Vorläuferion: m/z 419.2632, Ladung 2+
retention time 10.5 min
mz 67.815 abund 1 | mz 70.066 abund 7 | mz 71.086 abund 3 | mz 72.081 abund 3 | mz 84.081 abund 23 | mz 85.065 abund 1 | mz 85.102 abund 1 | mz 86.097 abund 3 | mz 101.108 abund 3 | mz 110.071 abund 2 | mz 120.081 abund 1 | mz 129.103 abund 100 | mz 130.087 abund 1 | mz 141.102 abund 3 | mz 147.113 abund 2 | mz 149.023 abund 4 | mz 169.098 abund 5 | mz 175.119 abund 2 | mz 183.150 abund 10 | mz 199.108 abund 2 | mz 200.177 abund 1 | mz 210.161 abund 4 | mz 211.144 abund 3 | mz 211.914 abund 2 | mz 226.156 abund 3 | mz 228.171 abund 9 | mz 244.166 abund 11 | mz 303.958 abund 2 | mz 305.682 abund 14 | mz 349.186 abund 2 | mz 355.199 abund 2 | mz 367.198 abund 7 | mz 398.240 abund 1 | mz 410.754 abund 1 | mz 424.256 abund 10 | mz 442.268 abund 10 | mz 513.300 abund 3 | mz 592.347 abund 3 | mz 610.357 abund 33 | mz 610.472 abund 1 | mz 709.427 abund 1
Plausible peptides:
#1 KVPAPTPK - near certain
Formula: C39H68N10O10; Intensity explained: 84%; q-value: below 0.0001; Neutral mass: 836.512 Da
Interpreted peaks: 129.10 -> y1-H2O; 610.36 -> y6; 84.08 -> Imm-K-NH3; 305.68 -> y6++; 244.17 -> y2; 442.27 -> y4; 424.26 -> y4-H2O; 228.17 -> b2; 367.20 -> internal-PAPT; 70.07 -> Imm-P; 210.16 -> b2-H2O; 72.08 -> Imm-V; 101.11 -> a1; 513.30 -> y5; 592.35 -> y6-H2O; 211.14 -> b2-NH3; 226.16 -> y2-H2O; 147.11 -> y1; 709.43 -> y7; 200.18 -> a2; 130.09 -> y1-NH3; 410.75 -> precursor-NH3++

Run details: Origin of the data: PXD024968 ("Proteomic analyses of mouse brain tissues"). The sample was obtained from Mus musculus. Proteolytic enzyme: trypsin. The measurements used Q Exactive HF as the mass spectrometer and HCD for fragmentation.